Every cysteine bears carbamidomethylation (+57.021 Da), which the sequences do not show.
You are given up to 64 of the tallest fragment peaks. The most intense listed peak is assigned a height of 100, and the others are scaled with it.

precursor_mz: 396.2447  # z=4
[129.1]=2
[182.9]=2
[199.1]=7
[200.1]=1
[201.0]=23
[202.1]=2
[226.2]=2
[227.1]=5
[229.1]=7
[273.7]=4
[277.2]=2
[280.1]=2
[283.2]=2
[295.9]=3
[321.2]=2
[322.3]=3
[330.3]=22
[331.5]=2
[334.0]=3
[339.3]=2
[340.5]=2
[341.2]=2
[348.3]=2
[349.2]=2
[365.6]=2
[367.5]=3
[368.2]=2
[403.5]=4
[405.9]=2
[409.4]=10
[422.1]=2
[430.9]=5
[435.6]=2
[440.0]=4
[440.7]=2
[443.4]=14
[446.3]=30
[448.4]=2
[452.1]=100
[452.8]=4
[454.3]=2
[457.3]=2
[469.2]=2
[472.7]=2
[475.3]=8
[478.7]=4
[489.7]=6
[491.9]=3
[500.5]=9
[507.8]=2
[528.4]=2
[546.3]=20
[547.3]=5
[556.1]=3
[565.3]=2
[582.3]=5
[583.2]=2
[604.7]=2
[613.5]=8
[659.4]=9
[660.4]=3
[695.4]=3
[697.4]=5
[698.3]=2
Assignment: DLKPENLLLASKLK
Reliability: 0.99
Chemical formula: C72H128N18O21 | Calculated mass: 1580.9501 Da | Precursor mass error: -0.3 ppm | Share of listed intensity explained: 62% | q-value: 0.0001 | Observed mass: 1580.950 Da
Peak assignments:
[129.1]=2 = n/a
[182.9]=2 = n/a
[199.1]=7 = n/a
[200.1]=1 = n/a
[201.0]=23 = a_2
[202.1]=2 = n/a
[226.2]=2 = n/a
[227.1]=5 = n/a
[229.1]=7 = b_2
[273.7]=4 = y_5^2
[277.2]=2 = n/a
[280.1]=2 = n/a
[283.2]=2 = n/a
[295.9]=3 = n/a
[321.2]=2 = n/a
[322.3]=3 = n/a
[330.3]=22 = y_6^2
[331.5]=2 = n/a
[334.0]=3 = n/a
[339.3]=2 = n/a
[340.5]=2 = n/a
[341.2]=2 = n/a
[348.3]=2 = n/a
[349.2]=2 = n/a
[365.6]=2 = n/a
[367.5]=3 = n/a
[368.2]=2 = n/a
[403.5]=4 = n/a
[405.9]=2 = n/a
[409.4]=10 = y_11^3
[422.1]=2 = n/a
[430.9]=5 = n/a
[435.6]=2 = n/a
[440.0]=4 = n/a
[440.7]=2 = n/a
[443.4]=14 = y_8^2
[446.3]=30 = n/a
[448.4]=2 = n/a
[452.1]=100 = y_12^3
[452.8]=4 = n/a
[454.3]=2 = n/a
[457.3]=2 = n/a
[469.2]=2 = n/a
[472.7]=2 = n/a
[475.3]=8 = y_4
[478.7]=4 = n/a
[489.7]=6 = n/a
[491.9]=3 = n/a
[500.5]=9 = y_9^2
[507.8]=2 = n/a
[528.4]=2 = n/a
[546.3]=20 = y_5
[547.3]=5 = y_5 isotope
[556.1]=3 = n/a
[565.3]=2 = n/a
[582.3]=5 = n/a
[583.2]=2 = n/a
[604.7]=2 = n/a
[613.5]=8 = y_11^2
[659.4]=9 = y_6
[660.4]=3 = y_6 isotope
[695.4]=3 = n/a
[697.4]=5 = b_6
[698.3]=2 = b_6 isotope

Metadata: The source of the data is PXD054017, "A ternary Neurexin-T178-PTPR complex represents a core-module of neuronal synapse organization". Species in the dataset: Mus musculus and Rattus norvegicus. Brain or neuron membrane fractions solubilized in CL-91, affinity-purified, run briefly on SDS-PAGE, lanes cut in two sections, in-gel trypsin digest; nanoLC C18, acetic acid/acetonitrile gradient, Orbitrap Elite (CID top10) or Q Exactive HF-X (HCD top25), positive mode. Recorded for this sample: material: brain membrane fraction; genotype: NRX3 knockout; treatment: affinity purification with anti-NRX3; method: Orbitrap Elite, CID top10. The digest was prepared with trypsin. The data were collected using CID fragmentation. Low-resolution MS/MS; allow 0.5 m/z on fragment masses.